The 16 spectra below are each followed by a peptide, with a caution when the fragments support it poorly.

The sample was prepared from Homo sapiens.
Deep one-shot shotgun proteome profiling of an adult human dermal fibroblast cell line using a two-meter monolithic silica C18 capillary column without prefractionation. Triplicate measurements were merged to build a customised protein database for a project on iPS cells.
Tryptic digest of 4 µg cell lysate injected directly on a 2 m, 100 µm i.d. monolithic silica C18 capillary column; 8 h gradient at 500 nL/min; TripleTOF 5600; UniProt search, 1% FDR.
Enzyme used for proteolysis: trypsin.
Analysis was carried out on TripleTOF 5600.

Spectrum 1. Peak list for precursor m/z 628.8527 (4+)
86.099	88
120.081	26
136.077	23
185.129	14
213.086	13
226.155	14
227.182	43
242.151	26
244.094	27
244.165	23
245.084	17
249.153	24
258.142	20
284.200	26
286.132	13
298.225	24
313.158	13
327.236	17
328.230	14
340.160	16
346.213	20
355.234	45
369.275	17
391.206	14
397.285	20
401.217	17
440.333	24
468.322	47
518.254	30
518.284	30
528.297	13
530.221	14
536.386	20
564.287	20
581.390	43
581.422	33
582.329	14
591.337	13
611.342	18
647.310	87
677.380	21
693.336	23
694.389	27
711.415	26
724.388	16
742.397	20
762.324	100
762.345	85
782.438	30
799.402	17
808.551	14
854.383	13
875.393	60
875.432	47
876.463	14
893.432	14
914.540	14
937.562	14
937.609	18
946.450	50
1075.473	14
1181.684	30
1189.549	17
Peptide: VAALEASGTLAALYPVAFSSHLVPK (60%)
Fragment annotation: 120.081 Imm-F | 136.077 Imm-Y | 226.155 y2-18 | 242.151 b3 | 244.165 y2 | 355.234 b4 | 582.329 y11-18^2+ | 591.337 y11^2+

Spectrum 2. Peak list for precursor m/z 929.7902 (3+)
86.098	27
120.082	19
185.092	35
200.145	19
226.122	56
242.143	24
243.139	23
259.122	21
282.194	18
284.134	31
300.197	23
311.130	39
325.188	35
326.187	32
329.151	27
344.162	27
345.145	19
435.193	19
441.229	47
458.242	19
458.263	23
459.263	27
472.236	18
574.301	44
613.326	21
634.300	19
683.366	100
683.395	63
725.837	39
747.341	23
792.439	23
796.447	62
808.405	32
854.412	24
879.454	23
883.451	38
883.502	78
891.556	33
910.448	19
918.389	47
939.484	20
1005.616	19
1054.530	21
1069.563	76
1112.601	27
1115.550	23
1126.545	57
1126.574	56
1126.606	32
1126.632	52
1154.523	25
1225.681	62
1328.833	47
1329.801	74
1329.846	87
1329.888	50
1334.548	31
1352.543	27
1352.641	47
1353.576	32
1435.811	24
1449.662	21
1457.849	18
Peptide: FADTPIYNDEADPLVGWSLPQPWR (90%)
From protein: Alpha-L-iduronidase (IDUA, P35475) | Position in protein: 290-313 | Species: Homo sapiens | Order not fixed by the main ion series: F1-T4, P5-D12, P13-L14, W17-S18, P20-Q21, P22-R24
Fragment annotation: 86.098 Imm-L/I | 120.082 Imm-F | 435.193 b4 | 441.229 y3-17 | 458.242 y3 | 613.326 y10^2+ | 683.366 y5 | 796.447 y6 | 1069.563 y8 | 1126.574 y9 | 1334.548 b12-18 | 1352.543 b12 | 1435.811 y12

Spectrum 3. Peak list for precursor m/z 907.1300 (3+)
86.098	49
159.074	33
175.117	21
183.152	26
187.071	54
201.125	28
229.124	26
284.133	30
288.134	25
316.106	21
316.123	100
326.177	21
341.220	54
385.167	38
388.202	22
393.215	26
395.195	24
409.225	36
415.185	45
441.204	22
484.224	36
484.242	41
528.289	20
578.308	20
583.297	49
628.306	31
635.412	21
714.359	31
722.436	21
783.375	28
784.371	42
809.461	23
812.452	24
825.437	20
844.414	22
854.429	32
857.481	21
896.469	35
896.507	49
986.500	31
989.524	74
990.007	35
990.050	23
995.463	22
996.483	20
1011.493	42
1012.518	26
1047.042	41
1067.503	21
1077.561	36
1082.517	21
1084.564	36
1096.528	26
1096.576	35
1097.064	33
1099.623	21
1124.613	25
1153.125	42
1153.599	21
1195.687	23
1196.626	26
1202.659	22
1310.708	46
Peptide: DAEVIVDWRPLDDALDSSSILYAR (90%)
From protein: TBC1 domain family member 15 (TBC1D15, Q8TC07) | Position in protein: 44-67 | Species: Homo sapiens | Order not fixed by the main ion series: D1-A2, W8-R9, P10-A14, S19-L21, Y22-A23
Fragment annotation: 86.098 Imm-L/I | 159.074 a2 | 175.117 y1 | 187.071 b2 | 326.177 int PLD | 409.225 y3 | 415.185 b4 | 441.204 int PLDD | 722.436 y6 | 809.461 y7 | 896.469 y8 | 989.524 y17^2+ | 1011.493 y9 | 1047.042 y18^2+ | 1067.503 b9-17 | 1084.564 b9 | 1096.576 y19^2+ | 1124.613 y10 | 1153.125 y20^2+ | 1202.659 y21^2+

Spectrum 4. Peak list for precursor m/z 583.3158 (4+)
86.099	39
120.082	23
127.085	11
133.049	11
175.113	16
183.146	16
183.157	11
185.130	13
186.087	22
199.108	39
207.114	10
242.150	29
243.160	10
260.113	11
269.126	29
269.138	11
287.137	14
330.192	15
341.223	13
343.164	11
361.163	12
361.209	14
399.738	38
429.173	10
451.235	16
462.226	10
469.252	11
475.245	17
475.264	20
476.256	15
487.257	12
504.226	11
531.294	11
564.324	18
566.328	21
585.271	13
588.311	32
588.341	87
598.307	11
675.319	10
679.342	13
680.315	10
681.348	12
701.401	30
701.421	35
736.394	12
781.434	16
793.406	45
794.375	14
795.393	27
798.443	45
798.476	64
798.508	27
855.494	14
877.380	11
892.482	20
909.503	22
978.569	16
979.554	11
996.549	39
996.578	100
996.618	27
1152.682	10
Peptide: GQTVTFTC[+57.0215]VAIGVPTPIINWR (90%)
From protein: Basement membrane-specific heparan sulfate proteoglycan core protein (HSPG2, P98160) | Position in protein: 421-441 | Species: Homo sapiens | Order not fixed by the main ion series: G1-Q2, V4-T5, F6-T7, C8-I11, G12-V13, P14-T15, N19-R21
Fragment annotation: 86.099 Imm-L/I | 120.082 Imm-F | 186.087 b2 | 242.150 int AIG | 269.126 b3-18 | 287.137 b3 | 341.223 int IIN | 399.738 y6^2+ | 469.252 b5-18 | 475.245 y3 | 487.257 b5 | 701.401 y5 | 781.434 y6-17 | 798.443 y14^2+ | 798.476 y6 | 877.380 b8-18 | 978.569 y8-18 | 979.554 y8-17 | 996.549 y8 | 1152.682 y10

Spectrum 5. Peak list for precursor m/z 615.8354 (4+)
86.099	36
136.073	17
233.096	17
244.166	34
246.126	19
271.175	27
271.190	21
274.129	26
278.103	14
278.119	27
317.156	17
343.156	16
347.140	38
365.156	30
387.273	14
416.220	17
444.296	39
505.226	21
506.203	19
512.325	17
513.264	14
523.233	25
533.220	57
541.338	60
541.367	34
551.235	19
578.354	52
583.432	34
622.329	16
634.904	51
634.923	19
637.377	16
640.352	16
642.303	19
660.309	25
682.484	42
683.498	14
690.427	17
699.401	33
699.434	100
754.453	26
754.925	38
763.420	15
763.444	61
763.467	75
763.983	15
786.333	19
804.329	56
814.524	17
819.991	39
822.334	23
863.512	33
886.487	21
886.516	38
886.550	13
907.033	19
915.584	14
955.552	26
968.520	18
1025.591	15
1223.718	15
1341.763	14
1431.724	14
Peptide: YNSWPSSLQELLRPTFPGVIR (99%)
From protein: UDP-glucose:glycoprotein glucosyltransferase 1 (UGGT1, Q9NYU2) | Position in protein: 470-490 | Species: Homo sapiens | Order not fixed by the main ion series: Y1-N2, L12-R13, P14-F16, V19-R21
Fragment annotation: 86.099 Imm-L/I | 136.073 Imm-Y | 271.175 y5^2+ | 278.119 b2 | 347.140 b3-18 | 387.273 y3 | 444.296 y4 | 512.325 int ELLR | 523.233 a4 | 533.220 b4-18 | 541.338 y5 | 551.235 b4 | 578.354 y10^2+ | 634.904 y11^2+ | 637.377 y17^3+ | 690.427 y12-18^2+ | 699.401 y18^3+ | 699.434 y12^2+ | 754.453 y13-18^2+ | 754.925 y13-17^2+ | 763.444 y13^2+ | 804.329 b7-18 | 819.991 y14^2+ | 822.334 b7 | 863.512 y15^2+ | 886.516 y8 | 907.033 y16^2+ | 955.552 y17^2+ | 1025.591 y9-17

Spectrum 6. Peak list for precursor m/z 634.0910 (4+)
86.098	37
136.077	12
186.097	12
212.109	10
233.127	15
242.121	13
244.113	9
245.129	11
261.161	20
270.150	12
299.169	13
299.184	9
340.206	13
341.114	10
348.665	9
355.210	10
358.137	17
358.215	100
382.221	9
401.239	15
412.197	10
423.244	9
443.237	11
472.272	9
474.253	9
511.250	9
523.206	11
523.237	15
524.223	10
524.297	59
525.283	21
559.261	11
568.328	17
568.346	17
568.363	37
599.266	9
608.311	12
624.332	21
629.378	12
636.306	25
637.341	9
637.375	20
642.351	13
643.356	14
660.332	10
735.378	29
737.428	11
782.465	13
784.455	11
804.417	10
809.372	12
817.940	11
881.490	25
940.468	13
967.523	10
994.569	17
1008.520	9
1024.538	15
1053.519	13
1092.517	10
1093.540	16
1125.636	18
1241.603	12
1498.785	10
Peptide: GGALLTSPSGPGYHIMLPFITTFR (60%)
Fragment annotation: 86.098 Imm-L/I | 136.077 Imm-Y | 299.169 b4 | 637.375 y5 | 881.490 y7 | 994.569 y8

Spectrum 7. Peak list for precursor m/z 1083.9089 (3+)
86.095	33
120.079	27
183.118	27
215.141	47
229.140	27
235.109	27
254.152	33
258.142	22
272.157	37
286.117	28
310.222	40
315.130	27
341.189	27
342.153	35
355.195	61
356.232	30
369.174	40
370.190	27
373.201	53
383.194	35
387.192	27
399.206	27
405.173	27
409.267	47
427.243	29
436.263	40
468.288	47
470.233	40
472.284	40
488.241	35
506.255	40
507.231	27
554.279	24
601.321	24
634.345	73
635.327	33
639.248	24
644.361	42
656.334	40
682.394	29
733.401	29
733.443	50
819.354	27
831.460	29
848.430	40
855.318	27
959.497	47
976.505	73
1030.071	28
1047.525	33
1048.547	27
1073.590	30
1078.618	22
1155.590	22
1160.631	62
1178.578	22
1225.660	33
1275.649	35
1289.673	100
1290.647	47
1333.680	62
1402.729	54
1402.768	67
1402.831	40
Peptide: VTLSALDTSESSFTPLVVIELAQDVKEETK (90%)
From protein: Anoctamin-10 (ANO10, Q9NW15) | Position in protein: 3-32 | Species: Homo sapiens | Order not fixed by the main ion series: V1-A5, L6-D7, T8-S11, F13-V18, E27-K30
Fragment annotation: 86.095 Imm-L/I | 120.079 Imm-F | 315.130 int AQD | 387.192 int KEE | 472.284 b5 | 488.241 y4-18 | 506.255 y4 | 634.345 y5 | 733.401 y6 | 848.430 y7 | 976.505 y8 | 1030.071 y18^2+ | 1047.525 y9 | 1073.590 y19^2+ | 1160.631 y10 | 1275.649 y23^2+ | 1289.673 y11 | 1402.729 y12

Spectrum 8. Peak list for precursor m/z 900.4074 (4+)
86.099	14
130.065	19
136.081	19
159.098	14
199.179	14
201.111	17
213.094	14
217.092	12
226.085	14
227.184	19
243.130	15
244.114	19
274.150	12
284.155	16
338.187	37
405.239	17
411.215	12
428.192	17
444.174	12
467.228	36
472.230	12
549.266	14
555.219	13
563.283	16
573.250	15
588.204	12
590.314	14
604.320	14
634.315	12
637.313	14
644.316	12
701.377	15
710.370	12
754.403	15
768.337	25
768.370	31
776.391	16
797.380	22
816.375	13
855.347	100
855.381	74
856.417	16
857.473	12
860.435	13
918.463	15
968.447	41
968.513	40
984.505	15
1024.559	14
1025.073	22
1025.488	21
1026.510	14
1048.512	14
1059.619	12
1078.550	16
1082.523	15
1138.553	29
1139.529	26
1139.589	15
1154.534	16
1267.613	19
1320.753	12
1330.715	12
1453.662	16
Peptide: KYIYDNVENQWQEFDMNQDGLISWDEYR (90%)
Order not fixed by the main ion series: K1-N6, V7-E8, Q12-D19, G20-L21, W24-D25, Y27-R28
Fragment annotation: 86.099 Imm-L/I | 274.150 b2-18 | 338.187 y2 | 428.192 y6^2+ | 467.228 y3 | 768.337 y5 | 797.380 b6 | 855.347 y6 | 968.447 y7 | 1025.488 b8 | 1138.553 y9 | 1139.529 b9 | 1267.613 b10 | 1453.662 b11

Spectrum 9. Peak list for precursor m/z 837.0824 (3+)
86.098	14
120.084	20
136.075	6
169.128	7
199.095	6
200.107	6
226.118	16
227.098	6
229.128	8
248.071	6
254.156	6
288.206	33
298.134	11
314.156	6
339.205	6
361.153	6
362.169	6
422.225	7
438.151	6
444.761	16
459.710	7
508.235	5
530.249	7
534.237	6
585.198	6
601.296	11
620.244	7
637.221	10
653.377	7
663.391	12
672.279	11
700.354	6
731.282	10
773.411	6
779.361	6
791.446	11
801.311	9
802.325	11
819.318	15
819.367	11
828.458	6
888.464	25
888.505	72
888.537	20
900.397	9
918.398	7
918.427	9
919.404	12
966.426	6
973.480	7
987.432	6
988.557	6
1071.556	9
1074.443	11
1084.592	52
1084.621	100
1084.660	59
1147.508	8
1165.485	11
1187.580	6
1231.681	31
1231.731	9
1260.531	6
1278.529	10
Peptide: AQGQDGDFVSC[+57.0215]IFPVPQLFDLR (90%)
From protein: Collagen alpha-1(XVI) chain (COL16A1, Q07092) | Position in protein: 146-167 | Species: Homo sapiens | Order not fixed by the main ion series: A1-Q2, G3-F8, S10-C11, P14-V15, L18-D20, L21-R22
Fragment annotation: 86.098 Imm-L/I | 120.084 Imm-F | 200.107 b2 | 226.118 int PQ | 229.128 a3 | 248.071 int SC[+57.0215] | 288.206 y2 | 339.205 int PQL | 361.153 int SC[+57.0215]I | 444.761 y7^2+ | 663.391 y5 | 791.446 y6 | 801.311 b8-18 | 819.318 b8 | 888.505 y7 | 900.397 b9-18 | 918.398 b9 | 987.432 b10-18 | 1084.621 y9 | 1165.485 b11 | 1231.681 y10 | 1260.531 b12-18 | 1278.529 b12

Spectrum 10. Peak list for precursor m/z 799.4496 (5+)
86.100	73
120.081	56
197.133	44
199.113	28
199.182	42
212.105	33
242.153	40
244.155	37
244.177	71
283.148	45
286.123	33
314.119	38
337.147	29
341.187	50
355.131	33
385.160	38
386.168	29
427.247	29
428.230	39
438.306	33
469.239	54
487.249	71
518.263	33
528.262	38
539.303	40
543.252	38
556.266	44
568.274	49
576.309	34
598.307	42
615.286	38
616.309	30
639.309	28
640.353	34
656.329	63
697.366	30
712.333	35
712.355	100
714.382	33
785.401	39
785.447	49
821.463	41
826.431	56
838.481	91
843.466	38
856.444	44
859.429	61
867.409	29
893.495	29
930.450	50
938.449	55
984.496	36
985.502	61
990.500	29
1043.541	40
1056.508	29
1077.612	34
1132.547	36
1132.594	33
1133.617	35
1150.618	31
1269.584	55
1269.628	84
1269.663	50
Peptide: IQANLAINPAALLPTAASQISEVKPVLPELAFPSSEHR (60%)
Fragment annotation: 120.081 Imm-F | 212.105 y3-18^2+ | 242.153 b2 | 341.187 int PTAA | 528.262 y4 | 615.286 y5 | 712.333 y6 | 821.463 b8-17 | 838.481 b8 | 930.450 y8 | 1043.541 y9 | 1077.612 b11 | 1269.628 y11

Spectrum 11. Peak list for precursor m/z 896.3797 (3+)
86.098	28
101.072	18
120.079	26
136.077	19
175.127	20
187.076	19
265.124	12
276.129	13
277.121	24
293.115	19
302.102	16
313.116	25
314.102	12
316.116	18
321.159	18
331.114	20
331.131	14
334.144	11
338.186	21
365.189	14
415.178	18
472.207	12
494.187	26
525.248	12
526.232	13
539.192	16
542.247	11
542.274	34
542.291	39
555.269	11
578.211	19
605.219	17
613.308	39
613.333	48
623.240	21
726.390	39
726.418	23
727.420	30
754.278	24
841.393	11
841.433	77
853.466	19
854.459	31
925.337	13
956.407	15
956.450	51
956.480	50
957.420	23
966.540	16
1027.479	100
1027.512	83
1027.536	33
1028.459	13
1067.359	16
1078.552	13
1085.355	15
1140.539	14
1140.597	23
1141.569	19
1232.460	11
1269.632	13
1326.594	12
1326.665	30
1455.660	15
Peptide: DSQYEMDSEFEGELADDLAGFYR (99%)
From protein: Aminopeptidase N (ANPEP, P15144) | Position in protein: 173-195 | Species: Homo sapiens | Order not fixed by the main ion series: D1-Q3, D7-E9, E11-G12, E13-L14, G20-F21, Y22-R23
Fragment annotation: 86.098 Imm-L/I | 101.072 Imm-Q | 120.079 Imm-F | 136.077 Imm-Y | 277.121 int EF | 293.115 int YE | 302.102 int ADD | 313.116 b3-18 | 314.102 b3-17 | 316.116 int EGE | 321.159 y2-17 | 331.131 b3 | 338.186 y2 | 494.187 b4 | 525.248 y4-17 | 542.274 y4 | 605.219 b5-18 | 613.308 y5 | 623.240 b5 | 726.390 y6 | 754.278 b6 | 841.433 y7 | 956.450 y8 | 1027.479 y9 | 1067.359 b9-18 | 1085.355 b9 | 1232.460 b10 | 1269.632 y11 | 1455.660 y13

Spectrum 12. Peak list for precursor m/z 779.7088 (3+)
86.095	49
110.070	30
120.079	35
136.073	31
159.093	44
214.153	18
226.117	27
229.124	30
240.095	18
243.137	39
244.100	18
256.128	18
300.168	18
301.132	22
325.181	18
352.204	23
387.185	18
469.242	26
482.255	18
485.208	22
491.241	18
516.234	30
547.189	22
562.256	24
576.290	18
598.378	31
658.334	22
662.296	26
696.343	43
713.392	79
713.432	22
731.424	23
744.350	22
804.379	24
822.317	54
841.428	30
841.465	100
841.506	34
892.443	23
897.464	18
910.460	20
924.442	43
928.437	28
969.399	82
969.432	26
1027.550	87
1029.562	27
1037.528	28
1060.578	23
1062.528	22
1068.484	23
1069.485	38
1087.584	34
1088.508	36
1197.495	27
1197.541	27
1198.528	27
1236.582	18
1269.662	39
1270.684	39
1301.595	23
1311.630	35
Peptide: RSIAGIDQWLEVFC[+57.0215]EQEEK (90%)
From protein: DNA repair protein complementing XP-C cells (XPC, Q01831) | Position in protein: 523-541 | Species: Homo sapiens | Order not fixed by the main ion series: R1-I6, E15-K19
Fragment annotation: 86.095 Imm-L/I | 120.079 Imm-F | 159.093 Imm-W | 387.185 y3-18 | 485.208 y7^2+ | 516.234 y4-17 | 598.378 b6 | 662.296 y5 | 713.392 b7 | 822.317 y6 | 841.465 b8 | 969.399 y7 | 1027.550 b9 | 1068.484 y8 | 1197.495 y9 | 1269.662 b11

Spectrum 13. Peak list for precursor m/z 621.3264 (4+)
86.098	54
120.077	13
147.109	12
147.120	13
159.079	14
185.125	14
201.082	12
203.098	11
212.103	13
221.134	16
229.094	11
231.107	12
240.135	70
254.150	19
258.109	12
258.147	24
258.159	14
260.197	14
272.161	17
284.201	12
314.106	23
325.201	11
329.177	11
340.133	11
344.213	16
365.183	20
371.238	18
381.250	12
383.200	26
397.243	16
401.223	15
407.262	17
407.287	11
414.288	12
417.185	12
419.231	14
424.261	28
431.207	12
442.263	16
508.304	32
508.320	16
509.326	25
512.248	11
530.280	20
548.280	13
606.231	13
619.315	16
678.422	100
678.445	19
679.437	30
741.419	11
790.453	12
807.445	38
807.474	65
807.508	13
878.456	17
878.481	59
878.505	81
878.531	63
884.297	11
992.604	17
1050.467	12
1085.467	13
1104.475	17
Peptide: GTVLALTENNFDDTIAEGITFIK (90%)
From protein: Thioredoxin domain-containing protein 5 (TXNDC5, Q8NBS9) | Position in protein: 322-344 | Species: Homo sapiens | Order not fixed by the main ion series: G1-T2, L6-I15, G18-I19, I22-K23
Fragment annotation: 86.098 Imm-L/I | 159.079 b2 | 240.135 b3-18 | 254.150 int GIT-18 | 258.109 int AEG | 258.147 b3 | 260.197 y2 | 272.161 int GIT | 284.201 int VLA | 371.238 b4 | 407.262 y3 | 419.231 int GITF | 424.261 b5-18 | 442.263 b5 | 508.320 y4 | 678.422 y6 | 790.453 y7-17 | 807.474 y7 | 878.505 y8

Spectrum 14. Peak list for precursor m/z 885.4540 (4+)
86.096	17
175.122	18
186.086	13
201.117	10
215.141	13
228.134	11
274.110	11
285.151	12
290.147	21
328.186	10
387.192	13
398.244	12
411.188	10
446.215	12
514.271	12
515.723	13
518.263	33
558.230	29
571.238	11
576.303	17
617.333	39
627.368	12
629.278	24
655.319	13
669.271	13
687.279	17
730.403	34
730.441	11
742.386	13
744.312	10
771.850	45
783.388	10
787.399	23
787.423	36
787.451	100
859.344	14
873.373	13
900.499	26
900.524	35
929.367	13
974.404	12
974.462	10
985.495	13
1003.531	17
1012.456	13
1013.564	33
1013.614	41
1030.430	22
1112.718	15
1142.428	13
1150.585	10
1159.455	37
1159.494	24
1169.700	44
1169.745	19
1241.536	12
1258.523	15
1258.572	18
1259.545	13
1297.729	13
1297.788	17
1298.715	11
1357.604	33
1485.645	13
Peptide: no peptide assigned

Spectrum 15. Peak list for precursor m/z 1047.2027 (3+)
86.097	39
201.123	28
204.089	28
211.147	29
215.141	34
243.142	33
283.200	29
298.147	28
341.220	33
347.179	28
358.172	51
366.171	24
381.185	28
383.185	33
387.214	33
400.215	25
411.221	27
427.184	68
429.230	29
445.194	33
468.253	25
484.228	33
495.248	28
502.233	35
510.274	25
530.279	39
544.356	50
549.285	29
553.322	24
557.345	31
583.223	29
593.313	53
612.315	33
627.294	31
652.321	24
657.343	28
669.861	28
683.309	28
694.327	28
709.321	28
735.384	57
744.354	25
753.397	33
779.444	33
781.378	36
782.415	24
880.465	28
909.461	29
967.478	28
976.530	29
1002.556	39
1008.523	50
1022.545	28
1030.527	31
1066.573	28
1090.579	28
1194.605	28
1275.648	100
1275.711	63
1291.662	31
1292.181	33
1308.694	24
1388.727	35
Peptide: LEDSLWVSLTDQHVQLPMAMTAENLAVK (90%)
From protein: 3-ketoacyl-CoA thiolase, mitochondrial (ACAA2, P42765) | Position in protein: 144-171 | Species: Homo sapiens | Order not fixed by the main ion series: L1-S4, V7-Q15, P17-A19, M20-E23, N24-K28
Fragment annotation: 86.097 Imm-L/I | 215.141 a2 | 341.220 int VQL | 427.184 b4-18 | 445.194 b4 | 502.233 int DSLW | 544.356 y5 | 744.354 b6 | 976.530 y9 | 1030.527 y10-17 | 1275.648 y12 | 1291.662 y23^2+ | 1388.727 y13

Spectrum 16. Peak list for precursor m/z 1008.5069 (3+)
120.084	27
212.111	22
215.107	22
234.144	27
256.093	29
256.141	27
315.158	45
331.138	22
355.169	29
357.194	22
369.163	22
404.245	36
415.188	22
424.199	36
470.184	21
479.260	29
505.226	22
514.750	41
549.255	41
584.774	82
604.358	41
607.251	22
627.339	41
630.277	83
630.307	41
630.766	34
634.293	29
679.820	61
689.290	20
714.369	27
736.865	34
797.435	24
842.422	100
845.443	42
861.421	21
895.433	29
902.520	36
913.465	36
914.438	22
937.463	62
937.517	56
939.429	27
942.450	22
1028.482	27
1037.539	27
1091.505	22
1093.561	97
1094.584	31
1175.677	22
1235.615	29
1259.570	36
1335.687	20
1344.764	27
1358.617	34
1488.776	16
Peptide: unassigned